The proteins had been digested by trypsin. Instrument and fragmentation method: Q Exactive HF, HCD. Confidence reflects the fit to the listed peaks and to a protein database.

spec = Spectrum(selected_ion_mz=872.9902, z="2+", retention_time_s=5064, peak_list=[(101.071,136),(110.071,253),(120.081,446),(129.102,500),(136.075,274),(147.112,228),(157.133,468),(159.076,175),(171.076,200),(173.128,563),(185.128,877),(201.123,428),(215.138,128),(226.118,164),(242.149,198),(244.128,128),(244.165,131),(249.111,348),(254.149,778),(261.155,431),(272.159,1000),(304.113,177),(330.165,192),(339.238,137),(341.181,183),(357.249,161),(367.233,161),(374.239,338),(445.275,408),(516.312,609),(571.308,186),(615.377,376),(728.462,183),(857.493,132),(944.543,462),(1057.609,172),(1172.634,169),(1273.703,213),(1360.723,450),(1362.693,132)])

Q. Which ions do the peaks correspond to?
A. 147.112 y1, 261.155 y2, 374.239 y3, 445.275 y4, 516.312 y5, 615.377 y6, 728.462 y7, 857.493 y8, 944.543 y9, 1057.609 y10, 1172.634 y11, 1273.703 y12, 1360.723 y13, 185.128 b2, 272.159 b3, 129.102 y1-18, 244.128 y2-17, 254.149 b3-18, 367.233 b4-18, 157.133 a2, 244.165 a3, 159.076 int. AS, 173.128 int. SL-28, 201.123 int. SL, 242.149 int. VAA, 304.113 int. STD, 330.165 int. TDL

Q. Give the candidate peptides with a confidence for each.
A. {"LASLSTDLSEIVAALNK": 0.99}

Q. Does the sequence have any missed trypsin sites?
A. Missed sites: 0.

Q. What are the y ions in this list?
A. y1, y2, y3, y4, y5, y6, y7, y8, y9, y10, y11, y12 and y13.

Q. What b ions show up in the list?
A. b2 and b3.

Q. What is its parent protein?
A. La protein homolog (La, P40796), residues 96 to 112.